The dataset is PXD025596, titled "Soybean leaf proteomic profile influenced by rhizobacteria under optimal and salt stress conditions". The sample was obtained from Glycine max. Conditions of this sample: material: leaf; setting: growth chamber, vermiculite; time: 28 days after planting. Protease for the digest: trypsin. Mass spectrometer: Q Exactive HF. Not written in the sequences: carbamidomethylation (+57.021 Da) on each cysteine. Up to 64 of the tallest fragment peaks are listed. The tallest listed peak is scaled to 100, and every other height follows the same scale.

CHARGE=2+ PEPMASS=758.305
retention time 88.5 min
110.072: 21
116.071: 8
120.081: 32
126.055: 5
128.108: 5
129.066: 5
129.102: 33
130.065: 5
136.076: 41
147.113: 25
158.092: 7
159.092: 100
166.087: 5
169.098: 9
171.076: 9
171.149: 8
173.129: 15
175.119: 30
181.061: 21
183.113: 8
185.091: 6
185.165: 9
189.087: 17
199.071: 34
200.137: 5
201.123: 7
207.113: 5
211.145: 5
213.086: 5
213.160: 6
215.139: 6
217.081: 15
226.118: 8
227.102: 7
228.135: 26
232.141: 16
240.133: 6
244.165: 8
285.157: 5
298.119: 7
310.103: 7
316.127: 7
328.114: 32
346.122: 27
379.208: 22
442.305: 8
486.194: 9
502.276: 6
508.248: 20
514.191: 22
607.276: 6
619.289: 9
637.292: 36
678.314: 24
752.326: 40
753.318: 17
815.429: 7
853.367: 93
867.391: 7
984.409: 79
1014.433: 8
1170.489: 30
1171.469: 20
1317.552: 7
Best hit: ESEWMTDEEFGR, very strong, 99%
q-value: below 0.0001
Peak assignments:
* 159.092 = Imm-W
* 853.367 = y7
* 984.409 = y8
* 752.326 = y6
* 637.292 = y5
* 199.071 = b2-H2O
* 120.081 = Imm-F
* 328.114 = b3-H2O
* 1170.489 = y9
* 175.119 = y1
* 346.122 = b3
* 379.208 = y3
* 514.191 = b4-H2O
* 508.248 = y4
* 189.087 = a2
* 232.141 = y2
* 217.081 = b2
* 619.289 = y5-H2O
* 158.092 = y1-NH3
* 298.119 = int. EW-H2O
* 316.127 = int. EW